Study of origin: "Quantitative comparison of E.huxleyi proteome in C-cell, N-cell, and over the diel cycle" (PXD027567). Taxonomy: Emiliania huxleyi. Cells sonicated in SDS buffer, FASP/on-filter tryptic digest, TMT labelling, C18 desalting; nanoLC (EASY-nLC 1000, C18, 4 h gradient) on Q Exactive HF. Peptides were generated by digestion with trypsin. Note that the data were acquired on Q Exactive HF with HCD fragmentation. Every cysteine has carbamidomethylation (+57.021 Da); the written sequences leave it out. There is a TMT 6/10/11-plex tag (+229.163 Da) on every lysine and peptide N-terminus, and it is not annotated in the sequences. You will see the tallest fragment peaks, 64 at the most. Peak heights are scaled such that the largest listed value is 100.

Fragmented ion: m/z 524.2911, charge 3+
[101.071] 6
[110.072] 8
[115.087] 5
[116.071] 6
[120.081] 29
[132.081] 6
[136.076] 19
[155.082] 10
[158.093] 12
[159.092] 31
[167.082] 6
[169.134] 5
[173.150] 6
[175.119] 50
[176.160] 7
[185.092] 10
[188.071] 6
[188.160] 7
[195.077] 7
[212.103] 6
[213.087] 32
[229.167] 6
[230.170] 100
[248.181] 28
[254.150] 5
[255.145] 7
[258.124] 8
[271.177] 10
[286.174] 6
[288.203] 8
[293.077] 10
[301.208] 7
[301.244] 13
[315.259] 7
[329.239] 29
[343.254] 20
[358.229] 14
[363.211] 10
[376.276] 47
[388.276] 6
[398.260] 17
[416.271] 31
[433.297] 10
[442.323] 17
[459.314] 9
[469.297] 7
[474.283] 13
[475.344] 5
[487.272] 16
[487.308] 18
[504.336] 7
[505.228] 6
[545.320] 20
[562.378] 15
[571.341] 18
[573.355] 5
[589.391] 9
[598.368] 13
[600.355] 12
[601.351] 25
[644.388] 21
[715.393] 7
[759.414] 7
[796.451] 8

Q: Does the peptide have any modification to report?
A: No modifications to list.

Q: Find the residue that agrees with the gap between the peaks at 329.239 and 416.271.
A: Observed difference: 87.032. Matching residue: serine (S). Residue mass: 87.032.

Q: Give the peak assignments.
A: 175.119 (y1 +R), 288.203 (y2 +L), 474.283 (y3 +W), 545.320 (y4 +A), 644.388 (y5 +V), 759.414 (y6 +D), 329.239 (b1 +V), 416.271 (b2 +S), 487.308 (b3 +A), 601.351 (b4 +N), 715.393 (b5 +N), 158.093 (y1-NH3), 271.177 (y2-NH3), 398.260 (b2-H2O), 469.297 (b3-H2O), 301.244 (a1), 388.276 (a2), 459.314 (a3), 573.355 (a4), 159.092 (W immonium), 230.170 (intact tag)

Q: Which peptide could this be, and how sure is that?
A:
#1 VSANNPDVAWLR (prob. 99%)

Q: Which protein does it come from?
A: Light harvesting protein (Lhcf4_2, R1DWS2), residues 92 to 103.

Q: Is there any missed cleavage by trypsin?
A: No.

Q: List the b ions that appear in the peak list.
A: b1, b2, b3, b4 and b5.